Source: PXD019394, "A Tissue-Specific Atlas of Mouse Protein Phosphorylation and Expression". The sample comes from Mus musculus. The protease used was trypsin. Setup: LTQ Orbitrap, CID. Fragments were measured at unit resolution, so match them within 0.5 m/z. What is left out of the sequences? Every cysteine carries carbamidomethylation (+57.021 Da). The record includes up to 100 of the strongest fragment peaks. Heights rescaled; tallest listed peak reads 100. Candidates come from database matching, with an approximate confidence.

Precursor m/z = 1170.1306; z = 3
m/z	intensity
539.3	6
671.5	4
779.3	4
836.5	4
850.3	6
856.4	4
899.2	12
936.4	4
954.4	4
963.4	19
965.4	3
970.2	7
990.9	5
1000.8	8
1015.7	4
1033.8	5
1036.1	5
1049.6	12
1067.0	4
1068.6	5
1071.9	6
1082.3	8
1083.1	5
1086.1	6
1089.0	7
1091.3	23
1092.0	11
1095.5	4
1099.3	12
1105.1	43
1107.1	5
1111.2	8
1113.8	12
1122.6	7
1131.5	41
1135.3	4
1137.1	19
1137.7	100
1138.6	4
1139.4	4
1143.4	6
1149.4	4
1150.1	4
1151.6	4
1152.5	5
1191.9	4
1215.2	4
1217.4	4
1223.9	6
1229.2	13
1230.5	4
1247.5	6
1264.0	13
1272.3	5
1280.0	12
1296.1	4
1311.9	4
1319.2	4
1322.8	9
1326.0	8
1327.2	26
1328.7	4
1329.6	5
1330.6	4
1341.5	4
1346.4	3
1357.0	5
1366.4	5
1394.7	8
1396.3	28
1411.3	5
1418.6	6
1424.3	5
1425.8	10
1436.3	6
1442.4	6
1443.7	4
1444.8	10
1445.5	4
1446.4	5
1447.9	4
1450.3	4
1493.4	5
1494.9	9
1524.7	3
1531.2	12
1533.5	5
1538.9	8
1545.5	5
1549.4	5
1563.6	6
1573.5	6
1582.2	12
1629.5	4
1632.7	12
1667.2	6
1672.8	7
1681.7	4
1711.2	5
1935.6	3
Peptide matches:
  SCSGEVTMLCSAGAGDKPEEDPVS[Phospho]S[Phospho]EESTGFK, tentative
  SCSGEVTMLCSAGAGDKPEEDPVSS[Phospho]EES[Phospho]TGFK, doubtful
  SCSGEVTMLCSAGAGDKPEEDPVS[Phospho]SEES[Phospho]TGFK, doubtful
  SCSGEVTMLCSAGAGDKPEEDPVSS[Phospho]EEST[Phospho]GFK, doubtful
Too few site-determining ions to place the modification firmly.
Measured neutral mass: 3507.370 Da
Assigned peaks for the first candidate:
m/z 1137.7: precursor-H3PO4 3+
m/z 1131.5: y9
m/z 1396.3: y26-H3PO4 2+
m/z 1327.2: y11
m/z 1091.3: b21 2+
m/z 963.4: y16 2+
m/z 1113.8: y20 2+
m/z 1049.6: y18 2+
m/z 1582.2: y30-H3PO4 2+
m/z 1632.7: b31-H3PO4 2+
m/z 1280.0: y24-H3PO4 2+
m/z 899.2: y15 2+
m/z 1494.9: y27 2+
m/z 1394.7: y25 2+
m/z 539.3: y5
m/z 1442.4: y12
m/z 1036.1: y19-H3PO4 2+
m/z 1711.2: y31 2+
m/z 1681.7: b31 2+
m/z 1230.5: y10
m/z 779.3: y7-H2O
m/z 856.4: b17 2+
m/z 965.4: b9